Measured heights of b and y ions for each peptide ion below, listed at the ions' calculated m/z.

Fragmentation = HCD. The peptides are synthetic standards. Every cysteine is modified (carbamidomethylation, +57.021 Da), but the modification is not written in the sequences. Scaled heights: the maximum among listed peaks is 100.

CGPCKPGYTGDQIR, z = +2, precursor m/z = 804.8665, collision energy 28
175.119	7	y1
218.059	5	b2
315.112	12	b3
416.262	12	y3
475.143	12	b4
567.799	5	y10^2+
588.310	1	y5
603.238	13	b5
689.358	5	y6
696.340	15	y12^2+
700.291	1	b6
724.851	4	y13^2+
852.421	2	y7
909.442	7	y8
1006.495	100	y9
1134.590	7	y10
1193.471	3	b11

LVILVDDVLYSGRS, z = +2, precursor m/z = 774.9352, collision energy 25
213.160	88	b2
262.151	3	y2
319.172	14	y3
326.244	100	b3
406.204	37	y4
439.328	52	b4
538.396	22	b5
555.775	3	y10^2+
569.268	51	y5
612.317	3	y11^2+
653.423	5	b6
668.859	22	y12^2+
682.352	40	y6
718.393	1	y13^2+
722.414	4	b13^2+
768.450	13	b7
781.420	13	y7
867.519	12	b8
896.447	18	y8
980.603	6	b9
1011.474	83	y9
1110.543	72	y10
1143.666	2	b10
1223.627	45	y11
1230.698	1	b11
1336.711	27	y12
1435.779	1	y13

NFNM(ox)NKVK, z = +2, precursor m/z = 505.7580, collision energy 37
147.113	100	y1
246.181	36	y2
262.119	48	b2
374.276	13	y3
375.202	19	y6^2+
376.162	7	b3
448.737	23	y7^2+
488.319	28	y4
523.197	6	b4
635.354	27	y5
637.240	4	b5
749.397	76	y6
765.335	4	b6
864.403	3	b7
896.466	10	y7

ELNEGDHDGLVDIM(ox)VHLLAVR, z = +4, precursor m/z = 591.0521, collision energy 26
175.119	6	y1
243.134	6	b2
427.916	15	y11^3+
477.781	19	y8^2+
534.323	43	y9^2+
568.647	7	y15^3+
591.837	89	y10^2+
606.989	6	y16^3+
625.996	94	y17^3+
641.371	56	y11^2+
669.011	38	y18^3+
707.025	100	y19^3+
708.452	5	y6
726.424	7	y13^2+

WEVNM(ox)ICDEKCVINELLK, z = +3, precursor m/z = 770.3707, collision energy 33
147.113	48	y1
260.197	50	y2
316.129	100	b2
373.281	26	y3
415.198	12	b3
502.324	15	y4
616.366	47	y5
729.451	38	y6
760.876	31	y12^2+
817.418	39	y13^2+
828.519	23	y7
890.936	17	y14^2+
947.957	44	y15^2+
988.550	53	y8
997.491	57	y16^2+
1062.013	21	y17^2+
1116.645	20	y9
1245.687	15	y10
1360.714	13	y11
1520.745	25	y12
1633.829	10	y13

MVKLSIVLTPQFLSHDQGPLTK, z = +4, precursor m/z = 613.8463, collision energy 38
147.113	70	y1
231.116	19	b2
248.160	57	y2
448.235	15	y8^2+
458.297	23	y4
472.295	15	b4
489.925	49	y13^3+
491.751	14	y9^2+
493.309	12	b9^2+
515.319	31	y5
548.293	14	y10^2+
559.327	37	b5
621.828	33	y11^2+
643.377	35	y6
672.411	47	b6
685.857	19	y12^2+
734.383	100	y13^2+
758.404	45	y7
771.480	47	b7
784.907	22	y14^2+
895.463	40	y8
982.495	63	y9
1095.579	31	y10
1242.648	40	y11

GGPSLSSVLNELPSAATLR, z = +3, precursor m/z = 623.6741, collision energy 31
175.119	7	y1
212.103	2	b3
299.135	3	b4
358.208	40	y7^2+
412.219	5	b5
460.288	5	y4
499.251	2	b6
531.325	9	y5
618.357	16	y6
685.352	2	b8
715.410	100	y7
798.436	2	b9
828.494	6	y8
829.460	2	y16^2+
912.479	3	b10
1041.521	20	b11
1071.579	3	y10
1154.605	2	b12

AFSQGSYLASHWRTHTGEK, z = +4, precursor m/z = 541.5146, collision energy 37
147.113	71	y1
219.113	46	b2
333.177	10	y3
434.225	37	y4
507.759	15	y8^2+
576.289	17	y9^2+
619.805	38	y10^2+
655.323	90	y11^2+
711.865	100	y12^2+
793.397	19	y13^2+
828.432	37	y7
836.913	34	y14^2+
865.413	67	b15^2+
865.424	67	y15^2+
1014.512	17	y8
1238.603	14	y10

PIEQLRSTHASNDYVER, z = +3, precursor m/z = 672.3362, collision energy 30
175.119	34	y1
211.144	25	b2
340.187	7	b3
531.788	26	b9^2+
545.749	9	y9^2+
566.293	31	y4
567.307	29	b10^2+
610.823	8	b11^2+
725.358	19	b13^2+
774.382	21	y13^2+
795.363	13	y6
838.411	30	y14^2+
882.395	24	y7
902.932	100	y15^2+
953.432	26	y8
959.474	39	y16^2+

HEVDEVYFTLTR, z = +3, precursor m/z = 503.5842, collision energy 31
175.119	21	y1
245.653	1	y4^2+
267.109	23	b2
276.167	14	y2
305.627	1	b5^2+
319.187	4	y5^2+
366.177	12	b3
389.251	31	y3
400.719	2	y6^2+
481.204	24	b4
490.298	91	y4
560.751	1	b9^2+
610.247	89	b5
637.367	100	y5
709.315	79	b6
800.430	50	y6
872.378	23	b7
899.499	1	y7
1019.447	1	b8

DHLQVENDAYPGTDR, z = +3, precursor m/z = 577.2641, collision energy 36
175.119	19	y1
253.093	15	b2
273.138	33	y5^2+
290.146	1	y2
354.669	2	y6^2+
361.677	1	b6^2+
366.177	15	b3
391.194	5	y3
418.698	1	b7^2+
448.215	25	y4
476.212	6	b8^2+
494.236	27	b4
545.268	100	y5
593.304	20	b5
708.331	13	y6
722.347	11	b6
779.368	4	y7
836.390	3	b7
894.395	2	y8
951.417	18	b8
1008.438	1	y9
1022.454	12	b9
1185.517	1	b10

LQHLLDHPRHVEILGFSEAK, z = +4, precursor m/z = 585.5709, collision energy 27
147.113	7	y1
218.150	19	y2
242.150	23	b2
319.661	2	y6^2+
347.193	2	y3
376.203	13	y7^2+
379.209	8	b3
429.235	5	b7^2+
432.745	3	y8^2+
434.225	15	y4
492.293	5	b4
492.600	51	b12^3+
494.940	3	y13^3+
497.266	2	y9^2+
530.295	39	b13^3+
540.627	22	y14^3+
567.990	10	b14^3+
586.997	9	b15^3+
616.664	4	y16^3+
624.341	12	b10^2+
638.314	100	y6
654.358	11	y17^3+
673.876	7	b11^2+
700.045	94	y18^3+
708.045	4	b18^3+
720.404	16	b6
738.397	73	b12^2+
741.907	13	y13^2+
742.731	4	y19^3+
751.398	38	y7
794.939	57	b13^2+
810.436	7	y14^2+
851.481	5	b14^2+
857.463	3	b7
864.483	12	y8
867.950	3	y15^2+
879.992	9	b15^2+
924.492	5	y16^2+

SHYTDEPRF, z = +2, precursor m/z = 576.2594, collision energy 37
166.086	2	y1
225.098	100	b2
322.187	1	y2
388.162	16	b3
419.240	62	y3
489.209	1	b4
493.720	1	b8^2+
532.743	4	y8^2+
548.283	22	y4
604.236	2	b5
663.310	6	y5
733.279	1	b6
764.357	30	y6
927.421	65	y7